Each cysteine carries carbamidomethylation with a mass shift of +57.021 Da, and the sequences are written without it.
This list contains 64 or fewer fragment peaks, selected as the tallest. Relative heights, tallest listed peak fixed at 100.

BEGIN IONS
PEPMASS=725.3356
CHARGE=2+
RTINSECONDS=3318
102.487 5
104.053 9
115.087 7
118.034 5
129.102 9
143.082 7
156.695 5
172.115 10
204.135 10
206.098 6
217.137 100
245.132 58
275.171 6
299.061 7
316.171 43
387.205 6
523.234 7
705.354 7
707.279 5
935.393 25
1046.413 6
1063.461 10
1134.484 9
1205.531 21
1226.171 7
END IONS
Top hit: MLAAQDDNTNTAGK
Probability correct: 99%
Other candidates: nothing close
Mods: none
Calculated mass: 1448.6566 Da
Bond coverage: 7 of 13
Protein match: Ras-related protein Rab-21 (TRIADDRAFT_61818, B3SC18)
Position in protein: 170-183
Measured neutral mass: 1448.657 Da
Order taken from the database: M1-L2, N8-T11, G13-K14
Assigned peaks: 217.137 a2, 245.132 b2, 316.171 b3, 935.393 y9, 1205.531 y12, 1063.461 y10, 204.135 y2, 129.102 y1-H2O, 104.053 immonium M, 1134.484 y11, 143.082 int. AA, 523.234 y10-H2O++, 705.354 y7, 115.087 int. AA-CO, 275.171 y3, 387.205 b4

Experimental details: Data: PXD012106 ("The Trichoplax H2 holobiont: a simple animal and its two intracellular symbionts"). Organism of origin: Trichoplax sp. H2. The sample: material: whole animals. Peptides were produced with trypsin as the protease. Measured on Q Exactive (HCD).